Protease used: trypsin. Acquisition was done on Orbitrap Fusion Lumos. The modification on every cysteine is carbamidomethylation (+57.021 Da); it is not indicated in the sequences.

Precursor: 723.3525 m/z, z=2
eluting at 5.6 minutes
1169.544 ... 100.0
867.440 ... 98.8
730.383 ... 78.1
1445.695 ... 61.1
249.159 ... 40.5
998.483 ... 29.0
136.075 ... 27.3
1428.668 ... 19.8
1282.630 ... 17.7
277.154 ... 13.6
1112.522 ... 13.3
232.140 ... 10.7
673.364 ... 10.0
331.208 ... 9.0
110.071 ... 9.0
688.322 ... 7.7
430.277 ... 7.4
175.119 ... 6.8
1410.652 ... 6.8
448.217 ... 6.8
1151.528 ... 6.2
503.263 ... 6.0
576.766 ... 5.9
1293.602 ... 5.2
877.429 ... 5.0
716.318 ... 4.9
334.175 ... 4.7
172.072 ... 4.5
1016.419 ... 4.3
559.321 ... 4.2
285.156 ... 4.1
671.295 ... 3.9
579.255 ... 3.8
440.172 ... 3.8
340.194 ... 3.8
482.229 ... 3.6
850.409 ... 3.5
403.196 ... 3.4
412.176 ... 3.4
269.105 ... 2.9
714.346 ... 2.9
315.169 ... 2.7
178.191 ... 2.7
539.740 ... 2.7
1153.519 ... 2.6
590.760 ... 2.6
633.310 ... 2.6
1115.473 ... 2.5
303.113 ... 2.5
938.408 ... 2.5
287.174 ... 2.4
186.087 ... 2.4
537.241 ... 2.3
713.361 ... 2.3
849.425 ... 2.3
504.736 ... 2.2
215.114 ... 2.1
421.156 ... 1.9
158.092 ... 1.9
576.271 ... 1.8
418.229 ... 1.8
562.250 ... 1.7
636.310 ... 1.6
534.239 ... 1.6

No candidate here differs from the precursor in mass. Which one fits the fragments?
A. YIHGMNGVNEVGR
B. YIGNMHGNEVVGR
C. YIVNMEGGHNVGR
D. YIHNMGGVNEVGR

B. Ion types: b and y; matched: 10 for A, 18 for B, 7 for C and 10 for D.

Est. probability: 99%
Fragment matches: y1 = 175.119, y2 = 232.140, y3 = 331.208, y4 = 430.277, y5 = 559.321, y6 = 673.364, y7 = 730.383, y8 = 867.440, y9 = 998.483, y10 = 1112.522, y11 = 1169.544, y12 = 1282.630, b2 = 277.154, b3 = 334.175, b4 = 448.217, b5 = 579.255, b6 = 716.318, b9 = 1016.419, y1-NH3 = 158.092, y2-NH3 = 215.114, y7-NH3 = 713.361, y8-H2O = 849.425, y8-NH3 = 850.409, y11-H2O = 1151.528, y11-H2O²⁺ = 576.271, y11-NH3²⁺ = 576.766, y12-NH3²⁺ = 633.310, a2 = 249.159, a6 = 688.322, precursor-H2O²⁺ = 714.346, precursor = 1445.695, internal-GN = 172.072, internal-MH = 269.105, internal-IGN = 285.156, internal-GNM = 303.113, internal-GNMH = 440.172, imm(H) = 110.071, imm(Y) = 136.075